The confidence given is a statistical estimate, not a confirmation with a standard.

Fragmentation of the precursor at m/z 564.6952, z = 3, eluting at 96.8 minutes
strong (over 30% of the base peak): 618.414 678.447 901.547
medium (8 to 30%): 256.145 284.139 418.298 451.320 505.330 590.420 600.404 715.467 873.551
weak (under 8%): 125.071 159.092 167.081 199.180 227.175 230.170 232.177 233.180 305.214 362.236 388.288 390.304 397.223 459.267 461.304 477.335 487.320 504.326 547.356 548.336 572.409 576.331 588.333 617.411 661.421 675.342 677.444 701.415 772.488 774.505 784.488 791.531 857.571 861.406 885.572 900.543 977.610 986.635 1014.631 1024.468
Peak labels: 451.320: y1+ +K(tmtpro), 678.447: y3+ +LN, 791.531: y4+ +L, 977.610: y5+ +W, 418.298: b1+ +(tmtpro)-L, 505.330: b2+ +S, 618.414: b3+ +L, 715.467: b4+ +P, 901.547: b5+ +W, 1014.631: b6+ +L, 547.356: y2-H2O+, 548.336: y2-NH3+, 661.421: y3-NH3+, 774.505: y4-NH3+, 487.320: b2-H2O+, 600.404: b3-H2O+, 390.304: a1+, 477.335: a2+, 590.420: a3+, 873.551: a5+, 986.635: a6+, 199.180: LL-CO internal, 227.175: LL internal, 256.145: PW-CO internal, 284.139: PW internal, 397.223: LPW internal, 159.092: imm. W, 305.214: tag ion
Best hit: (tmtpro)-LSLPWLLNK(tmtpro) - near certain
PTMs: a TMTpro tag on the N-terminus and a TMTpro tag on K9; Chemical formula: C69[13C]14H136N14[15N]4O18; Matched intensity: 85%; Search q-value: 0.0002; Measured neutral mass: 1691.064 Da; Order not fixed by the main ion series: L7-N8

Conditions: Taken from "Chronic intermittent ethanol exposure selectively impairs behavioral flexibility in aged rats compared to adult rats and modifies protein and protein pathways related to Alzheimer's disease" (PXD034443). Taxon: Rattus norvegicus. Sample details: material: hippocampus; time: aged (70 weeks old at start); tmt mix: ethanol gavage and water gavage rats; fraction: 8. Digested with trypsin. Measured on Q Exactive HF.